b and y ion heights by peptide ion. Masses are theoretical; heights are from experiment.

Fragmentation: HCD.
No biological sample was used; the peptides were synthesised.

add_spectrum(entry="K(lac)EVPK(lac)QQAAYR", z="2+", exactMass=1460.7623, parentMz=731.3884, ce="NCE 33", peaks=[(175.119,6,"y1"),(330.166,43,"b2"),(338.182,3,"y2"),(409.219,3,"y3"),(429.234,25,"b3"),(468.749,1,"y7++"),(480.257,4,"y4"),(517.275,25,"y8++"),(566.809,5,"y9++"),(608.315,6,"y5"),(736.374,10,"y6"),(936.490,6,"y7"),(1033.542,100,"y8"),(1132.611,23,"y9"),(1261.654,4,"y10")])

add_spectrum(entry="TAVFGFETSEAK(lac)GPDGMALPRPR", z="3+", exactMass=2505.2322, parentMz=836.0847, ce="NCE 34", peaks=[(173.092,100,"b2"),(175.119,11,"y1"),(263.166,2,"y4++"),(272.160,42,"b3"),(319.708,2,"y5++"),(419.229,3,"b4"),(449.258,21,"y8++"),(525.326,10,"y4"),(555.298,5,"y10++"),(583.809,13,"y11++"),(638.410,2,"y5"),(683.867,9,"y12++"),(709.447,3,"y6"),(719.385,21,"y13++"),(783.906,8,"y14++"),(827.422,25,"y15++"),(877.946,35,"y16++"),(897.509,57,"y8"),(899.404,2,"b17++"),(942.468,30,"y17++"),(1016.002,27,"y18++"),(1044.513,90,"y19++"),(1069.484,4,"b10"),(1118.041,87,"b21++"),(1118.047,87,"y20++"),(1166.610,7,"y11"),(1167.581,25,"y21++")])

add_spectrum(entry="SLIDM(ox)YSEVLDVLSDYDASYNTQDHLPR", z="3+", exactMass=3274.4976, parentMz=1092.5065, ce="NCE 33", peaks=[(175.119,35,"y1"),(201.123,97,"b2"),(272.172,100,"y2"),(314.207,16,"b3"),(385.256,25,"y3"),(429.234,33,"b4"),(522.315,70,"y4"),(637.342,21,"y5"),(651.315,10,"y11++"),(739.333,9,"b6"),(765.400,13,"y6"),(790.360,19,"y13++"),(826.365,7,"b7"),(847.874,10,"y14++"),(866.448,32,"y7"),(891.390,34,"y15++"),(947.932,21,"y16++"),(955.408,8,"b8"),(980.491,49,"y8"),(997.466,16,"y17++"),(1054.980,21,"y18++"),(1111.522,35,"y19++"),(1143.554,40,"y9"),(1161.056,11,"y20++"),(1225.577,13,"y21++"),(1230.586,54,"y10"),(1269.093,27,"y22++"),(1282.587,8,"b11"),(1301.623,63,"y11"),(1350.625,23,"y23++"),(1416.650,34,"y12"),(1424.143,9,"y24++"),(1579.714,42,"y13"),(1694.740,20,"y14"),(1781.773,55,"y15"),(1894.857,27,"y16")])

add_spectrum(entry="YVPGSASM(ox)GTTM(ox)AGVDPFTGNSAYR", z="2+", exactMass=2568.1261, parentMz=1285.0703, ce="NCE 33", peaks=[(175.119,8,"y1"),(263.139,2,"b2"),(338.182,4,"y2"),(409.219,4,"y3"),(496.251,6,"y4"),(575.282,1,"b6"),(610.294,2,"y5"),(667.316,14,"y6"),(768.363,9,"y7"),(1012.485,100,"y9"),(1127.512,17,"y10"),(1154.004,2,"y23++"),(1226.580,4,"y11"),(1283.601,14,"y12"),(1354.639,10,"y13"),(1602.722,3,"y15")])

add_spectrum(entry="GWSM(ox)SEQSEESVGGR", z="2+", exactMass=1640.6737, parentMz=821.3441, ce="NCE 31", peaks=[(175.119,21,"y1"),(232.140,6,"y2"),(244.108,20,"b2"),(289.162,33,"y3"),(331.140,7,"b3"),(388.230,7,"y4"),(475.262,13,"y5"),(478.175,2,"b4"),(582.760,1,"y11++"),(604.305,10,"y6"),(656.278,3,"y12++"),(694.250,1,"b6"),(733.348,9,"y7"),(820.380,100,"y8"),(909.341,1,"b8"),(948.438,18,"y9"),(1077.481,13,"y10"),(1164.513,33,"y11"),(1311.548,3,"y12"),(1398.580,8,"y13")])

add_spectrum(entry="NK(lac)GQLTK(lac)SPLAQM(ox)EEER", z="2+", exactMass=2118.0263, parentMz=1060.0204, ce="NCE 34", peaks=[(175.119,54,"y1"),(304.162,18,"y2"),(315.166,100,"b2"),(372.188,33,"b3"),(500.246,26,"b4"),(709.282,12,"y5"),(837.341,12,"y6"),(908.378,21,"y7"),(1118.515,62,"y9"),(1205.547,37,"y10"),(1405.663,21,"y11"),(1506.710,15,"y12")])

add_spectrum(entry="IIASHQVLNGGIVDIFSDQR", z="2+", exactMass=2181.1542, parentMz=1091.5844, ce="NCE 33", peaks=[(175.119,28,"y1"),(227.175,11,"b2"),(298.213,5,"b3"),(303.178,100,"y2"),(505.237,10,"y4"),(522.303,20,"b5"),(650.362,39,"b6"),(652.305,12,"y5"),(749.430,25,"b7"),(765.389,41,"y6"),(862.515,10,"b8"),(880.416,13,"y7"),(899.466,6,"y16++"),(976.557,11,"b9"),(979.484,14,"y8"),(1149.590,12,"y10"),(1206.611,32,"y11"),(1320.654,41,"y12"),(1433.738,54,"y13"),(1532.807,38,"y14"),(1660.865,13,"y15")])

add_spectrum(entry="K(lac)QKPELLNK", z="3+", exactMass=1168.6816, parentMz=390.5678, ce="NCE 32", peaks=[(131.081,1,"y2++"),(147.113,100,"y1"),(187.624,1,"y3++"),(244.166,1,"y4++"),(261.156,6,"y2"),(329.182,5,"b2"),(342.190,2,"b5++"),(357.213,4,"y6++"),(374.240,8,"y3"),(398.732,1,"b6++"),(421.261,3,"y7++"),(455.274,1,"b7++"),(487.324,3,"y4"),(554.330,1,"b4"),(616.366,1,"y5"),(683.372,4,"b5"),(713.419,5,"y6"),(796.456,3,"b6"),(909.540,1,"b7")])

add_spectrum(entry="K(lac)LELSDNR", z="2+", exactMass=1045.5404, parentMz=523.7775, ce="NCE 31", peaks=[(175.119,10,"y1"),(289.162,43,"y2"),(314.207,26,"b2"),(322.187,2,"b5++"),(404.189,5,"y3"),(423.719,1,"y7++"),(443.250,27,"b3"),(491.221,24,"y4"),(556.334,3,"b4"),(604.305,38,"y5"),(643.366,4,"b5"),(733.348,100,"y6"),(758.393,1,"b6"),(846.432,32,"y7")])

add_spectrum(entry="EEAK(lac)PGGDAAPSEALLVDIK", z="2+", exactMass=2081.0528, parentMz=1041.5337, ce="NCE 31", peaks=[(147.113,18,"y1"),(259.092,36,"b2"),(260.197,32,"y2"),(330.130,27,"b3"),(375.224,16,"y3"),(474.292,8,"y4"),(530.246,34,"b4"),(587.376,10,"y5"),(627.298,5,"b5"),(671.367,2,"y13++"),(700.460,3,"y6"),(728.388,10,"y15++"),(741.341,5,"b7"),(771.497,14,"y7"),(776.914,79,"y16++"),(804.891,1,"b16++"),(854.425,23,"b17++"),(856.368,4,"b8"),(876.973,17,"y17++"),(968.481,1,"b19++"),(998.443,5,"b10"),(1084.625,55,"y10"),(1155.662,19,"y11"),(1226.699,9,"y12"),(1382.607,4,"b14"),(1398.747,6,"y14"),(1455.769,9,"y15"),(1552.822,100,"y16"),(1707.844,3,"b17"),(1752.938,2,"y17")])